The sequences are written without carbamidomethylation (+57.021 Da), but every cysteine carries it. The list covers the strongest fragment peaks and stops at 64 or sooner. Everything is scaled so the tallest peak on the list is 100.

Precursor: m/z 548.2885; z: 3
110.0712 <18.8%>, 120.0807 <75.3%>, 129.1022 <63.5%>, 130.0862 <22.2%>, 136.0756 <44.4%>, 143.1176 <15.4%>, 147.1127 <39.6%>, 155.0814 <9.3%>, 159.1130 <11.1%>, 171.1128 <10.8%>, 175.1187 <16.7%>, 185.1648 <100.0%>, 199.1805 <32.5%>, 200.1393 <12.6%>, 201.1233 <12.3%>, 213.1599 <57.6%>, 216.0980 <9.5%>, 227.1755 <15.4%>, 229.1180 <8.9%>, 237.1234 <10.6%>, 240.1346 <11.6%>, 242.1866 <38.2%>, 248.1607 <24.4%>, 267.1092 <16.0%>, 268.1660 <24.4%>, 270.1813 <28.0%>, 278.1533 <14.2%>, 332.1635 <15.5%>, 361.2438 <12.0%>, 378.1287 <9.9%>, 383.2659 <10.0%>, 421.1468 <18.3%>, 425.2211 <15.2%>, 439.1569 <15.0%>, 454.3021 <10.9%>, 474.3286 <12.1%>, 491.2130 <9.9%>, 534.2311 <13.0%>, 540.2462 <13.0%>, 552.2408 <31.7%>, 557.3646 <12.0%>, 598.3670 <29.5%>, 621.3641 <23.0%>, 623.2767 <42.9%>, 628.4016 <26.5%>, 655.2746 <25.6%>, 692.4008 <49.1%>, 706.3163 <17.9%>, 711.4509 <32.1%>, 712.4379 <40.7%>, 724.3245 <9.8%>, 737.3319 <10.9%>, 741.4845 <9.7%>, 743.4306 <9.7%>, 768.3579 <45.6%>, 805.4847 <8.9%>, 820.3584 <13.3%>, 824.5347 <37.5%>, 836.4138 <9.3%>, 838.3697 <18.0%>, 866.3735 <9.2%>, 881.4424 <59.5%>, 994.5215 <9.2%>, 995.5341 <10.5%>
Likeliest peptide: EHGDLATNLAM[Oxidation]LLTK, probability 0.99
PTMs: oxidation on M11; Share of listed intensity explained: 36%; Backbone bonds with an ion: 12 of 14; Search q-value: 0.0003; Protein match: Arginine--tRNA ligase (argS, A0A857DLB7); Observed mass: 1641.844 Da; Order taken from the database: E1-H2, G3-D4
What each peak is: [(129.10, "y(1)-H2O"), (692.40, "y(6)"), (623.28, "b(6)"), (147.11, "y(1)"), (552.24, "b(5)"), (628.40, "y(6)-CH4SO"), (248.16, "y(2)"), (621.36, "y(5)"), (130.09, "y(1)-NH3"), (110.07, "Imm-H"), (421.15, "b(4)-H2O"), (838.37, "b(8)"), (706.32, "b(7)-H2O"), (267.11, "b(2)"), (332.16, "internal-LAM[Oxidation]"), (439.16, "b(4)"), (820.36, "b(8)-H2O"), (534.23, "b(5)-H2O"), (474.33, "y(4)"), (361.24, "y(3)"), (557.36, "y(5)-CH4SO"), (724.32, "b(7)"), (741.48, "y(7)-CH4SO"), (805.48, "y(7)")]

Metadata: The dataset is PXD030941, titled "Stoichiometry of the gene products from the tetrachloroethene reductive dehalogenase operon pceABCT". organism=Dehalobacter restrictus. Proteins were digested with trypsin. Mass spectrometer Orbitrap Exploris 480, fragmentation HCD.